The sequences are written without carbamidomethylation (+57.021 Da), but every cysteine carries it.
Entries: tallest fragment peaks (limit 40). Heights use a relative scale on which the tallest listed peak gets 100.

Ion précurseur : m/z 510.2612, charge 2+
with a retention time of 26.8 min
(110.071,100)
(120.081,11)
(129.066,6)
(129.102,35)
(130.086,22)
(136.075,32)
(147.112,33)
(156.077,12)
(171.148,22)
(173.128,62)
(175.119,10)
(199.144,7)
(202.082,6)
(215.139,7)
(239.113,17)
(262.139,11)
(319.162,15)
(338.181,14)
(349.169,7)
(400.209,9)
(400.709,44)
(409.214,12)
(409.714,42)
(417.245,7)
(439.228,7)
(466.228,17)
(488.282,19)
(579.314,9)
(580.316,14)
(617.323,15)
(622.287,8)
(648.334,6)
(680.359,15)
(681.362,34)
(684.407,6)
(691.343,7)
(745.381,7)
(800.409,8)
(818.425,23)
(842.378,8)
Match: NSGIIWSDK - 0.90
PTMs: none; Molecular formula: C45H70N12O15; Calculated monoisotopic mass: 1018.5084 Da; Matched intensity: 16%; Cleavages seen: 5 of 8
Peaks accounted for: 129.102: y1-H2O, 147.112: y1, 130.086: y1-NH3, 262.139: y2, 349.169: y3, 648.334: y5, 202.082: b2
Probable co-eluting peptide: SLHTLFGDK, 2+, precursor 509.27. Ions: 319.162: y3, 338.181: b3, 439.228: b4, 466.228: y4, 579.314: y5, 680.359: y6

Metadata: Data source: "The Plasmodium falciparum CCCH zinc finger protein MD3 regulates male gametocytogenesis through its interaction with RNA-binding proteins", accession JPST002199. Experimental condition: organism: Plasmodium falciparum. Digest: trypsin. The fragments were produced by HCD.